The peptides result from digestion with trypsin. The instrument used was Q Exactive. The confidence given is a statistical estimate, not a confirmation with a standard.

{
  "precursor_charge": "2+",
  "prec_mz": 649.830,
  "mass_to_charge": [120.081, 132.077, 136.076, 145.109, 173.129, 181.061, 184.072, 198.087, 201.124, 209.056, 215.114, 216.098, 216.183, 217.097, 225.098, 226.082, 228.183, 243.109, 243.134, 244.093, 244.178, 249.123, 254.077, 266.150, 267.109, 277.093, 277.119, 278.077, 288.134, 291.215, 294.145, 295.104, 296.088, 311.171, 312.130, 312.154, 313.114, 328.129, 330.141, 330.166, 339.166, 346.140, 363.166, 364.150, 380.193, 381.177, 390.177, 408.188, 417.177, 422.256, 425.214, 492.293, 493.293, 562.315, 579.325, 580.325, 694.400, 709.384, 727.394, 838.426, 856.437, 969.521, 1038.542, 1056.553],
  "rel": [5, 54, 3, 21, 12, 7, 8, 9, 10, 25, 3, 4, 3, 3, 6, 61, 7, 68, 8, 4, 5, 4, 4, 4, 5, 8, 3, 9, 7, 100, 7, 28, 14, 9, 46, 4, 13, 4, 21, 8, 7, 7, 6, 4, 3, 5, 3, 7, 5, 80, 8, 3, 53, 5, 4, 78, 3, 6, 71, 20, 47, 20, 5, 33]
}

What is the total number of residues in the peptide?
Number of residues: 10.

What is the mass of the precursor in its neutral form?
1297.645 Da. Working: subtract the proton mass 1.00728 from the m/z, then multiply by 2.

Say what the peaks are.
mz,ion
291.215,y1
422.256,y2
493.293,y3
580.325,y4
727.394,y5
856.437,y6
969.521,y7
1056.553,y8
243.109,b2
330.141,b3
562.315,y4-H2O
709.384,y5-H2O
838.426,y6-H2O
1038.542,y8-H2O
225.098,b2-H2O
226.082,b2-NH3
312.130,b3-H2O
313.114,b3-NH3
425.214,b4-H2O
215.114,a2
173.129,internal SL-CO
198.087,internal QS-H2O
201.124,internal SL
216.098,internal QS
243.134,internal LE
249.123,internal EF-CO
277.119,internal EF
312.154,internal SLE-H2O
330.166,internal SLE
346.140,internal EFS-H2O
364.150,internal EFS
120.081,imm(F)
145.109,tag ion

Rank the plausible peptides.
NQSLEFSAMK(itraq4)
Certainty: very high
Other contenders: nothing close

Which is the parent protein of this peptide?
A-kinase anchor protein 4 (Akap4, Q60662), residues 461 to 470 (shared; other genes: 1).

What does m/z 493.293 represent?
That's y3 at m/z 493.293, in other words the last 3 residues (AMK), charge 1+.

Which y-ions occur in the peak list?
y1, y2, y3, y4, y5, y6, y7 and y8.

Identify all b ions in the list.
b2 and b3.